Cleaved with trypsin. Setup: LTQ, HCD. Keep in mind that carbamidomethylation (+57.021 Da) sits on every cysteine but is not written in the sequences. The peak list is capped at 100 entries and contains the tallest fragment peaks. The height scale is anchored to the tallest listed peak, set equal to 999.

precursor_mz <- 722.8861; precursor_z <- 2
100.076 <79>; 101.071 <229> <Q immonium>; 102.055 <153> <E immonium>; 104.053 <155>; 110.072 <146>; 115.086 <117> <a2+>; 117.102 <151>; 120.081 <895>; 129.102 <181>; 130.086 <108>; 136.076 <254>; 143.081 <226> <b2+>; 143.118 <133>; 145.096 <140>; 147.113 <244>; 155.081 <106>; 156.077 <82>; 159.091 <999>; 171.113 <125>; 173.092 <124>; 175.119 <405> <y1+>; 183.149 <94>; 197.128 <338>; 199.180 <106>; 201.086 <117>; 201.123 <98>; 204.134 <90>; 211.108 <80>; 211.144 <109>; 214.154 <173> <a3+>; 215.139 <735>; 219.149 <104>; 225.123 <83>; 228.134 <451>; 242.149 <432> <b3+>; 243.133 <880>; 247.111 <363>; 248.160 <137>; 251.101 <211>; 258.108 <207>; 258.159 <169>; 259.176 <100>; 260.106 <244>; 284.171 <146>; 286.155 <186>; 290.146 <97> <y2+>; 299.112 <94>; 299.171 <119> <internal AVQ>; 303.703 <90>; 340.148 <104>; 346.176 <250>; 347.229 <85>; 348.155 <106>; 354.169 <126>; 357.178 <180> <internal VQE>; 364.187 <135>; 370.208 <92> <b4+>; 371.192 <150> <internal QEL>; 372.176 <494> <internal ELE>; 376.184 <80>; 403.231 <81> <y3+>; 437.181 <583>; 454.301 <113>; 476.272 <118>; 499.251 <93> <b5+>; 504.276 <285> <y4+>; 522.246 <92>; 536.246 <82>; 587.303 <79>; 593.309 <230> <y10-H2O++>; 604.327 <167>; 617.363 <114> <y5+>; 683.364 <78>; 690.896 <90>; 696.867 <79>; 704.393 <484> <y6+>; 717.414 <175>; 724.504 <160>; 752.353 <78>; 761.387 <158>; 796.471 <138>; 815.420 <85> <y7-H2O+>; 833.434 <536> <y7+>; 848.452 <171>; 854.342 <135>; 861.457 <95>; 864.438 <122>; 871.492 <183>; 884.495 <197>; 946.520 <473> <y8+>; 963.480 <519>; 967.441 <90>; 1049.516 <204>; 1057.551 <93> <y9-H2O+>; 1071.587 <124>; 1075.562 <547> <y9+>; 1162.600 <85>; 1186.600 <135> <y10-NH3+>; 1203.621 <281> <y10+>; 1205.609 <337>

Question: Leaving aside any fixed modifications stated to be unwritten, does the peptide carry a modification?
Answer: No modifications to list.

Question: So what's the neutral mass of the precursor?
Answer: 1443.758 Da, where the mass equals 2 times (m/z − 1.00728).

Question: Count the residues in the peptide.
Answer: 13 residues in total.

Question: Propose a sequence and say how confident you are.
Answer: AAVQELESLTLDR
P(correct): 99%

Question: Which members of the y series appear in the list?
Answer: y1, y2, y3, y4, y5, y6, y7, y8, y9 and y10.

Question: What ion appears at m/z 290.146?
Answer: Peak at m/z 290.146, assigned y2+: the last 2 residues (DR), charge 1+.

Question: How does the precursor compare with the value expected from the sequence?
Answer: The m/z should be 722.8857 in theory, so the error is +0.5 ppm.

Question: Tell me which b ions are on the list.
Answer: b2, b3, b4 and b5.